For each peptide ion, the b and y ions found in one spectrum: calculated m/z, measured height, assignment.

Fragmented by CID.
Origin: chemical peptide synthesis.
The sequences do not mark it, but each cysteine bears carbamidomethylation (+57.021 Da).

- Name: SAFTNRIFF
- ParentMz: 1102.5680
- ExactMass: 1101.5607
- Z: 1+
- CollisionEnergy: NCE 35
Ion m/z, RA (%), Annotation
306.145, 1, b3
313.155, 1, y2
407.193, 7, b4
521.235, 6, b5
582.340, 15, y4
677.337, 100, b6
696.383, 14, y5
790.421, 28, b7
797.430, 11, y6
937.489, 78, b8
944.499, 11, y7
1015.536, 6, y8

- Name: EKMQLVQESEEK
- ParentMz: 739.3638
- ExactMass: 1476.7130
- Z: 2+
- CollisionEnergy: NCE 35
Ion m/z, RA (%), Annotation
258.145, 15, b2
276.155, 14, y2
389.185, 18, b3
405.198, 5, y3
429.231, 1, b7++
481.245, 2, y8++
492.230, 35, y4
493.752, 1, b8++
517.244, 6, b4
537.268, 1, b9++
545.275, 1, y9++
610.795, 5, y10++
621.273, 31, y5
630.328, 10, b5
666.311, 3, b11++
674.842, 34, y11++
729.396, 15, b6
749.331, 48, y6
848.400, 100, y7
857.455, 8, b7
961.484, 71, y8
986.498, 14, b8
1073.530, 9, b9
1089.542, 49, y9
1202.572, 21, b10
1220.583, 94, y10
1331.615, 13, b11

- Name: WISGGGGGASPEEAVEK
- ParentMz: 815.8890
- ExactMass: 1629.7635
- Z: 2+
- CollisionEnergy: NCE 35
Ion m/z, RA (%), Annotation
276.155, 5, y2
300.171, 12, b2
375.224, 7, y3
387.203, 9, b3
444.224, 6, b4
446.261, 8, y4
480.238, 1, y9++
501.246, 6, b5
508.748, 2, y10++
537.259, 1, y11++
558.267, 5, b6
575.304, 11, y5
594.281, 1, y13++
615.289, 6, b7
666.307, 56, y15++
672.310, 6, b8
704.346, 13, y6
743.347, 23, b9
801.399, 55, y7
830.379, 5, b10
888.431, 73, y8
927.432, 2, b11
959.468, 18, y9
1016.490, 24, y10
1056.474, 7, b12
1073.511, 22, y11
1130.532, 16, y12
1185.517, 9, b13
1187.554, 21, y13
1244.575, 26, y14
1256.554, 10, b14
1331.607, 100, y15
1355.623, 14, b15
1444.691, 1, y16
1484.665, 10, b16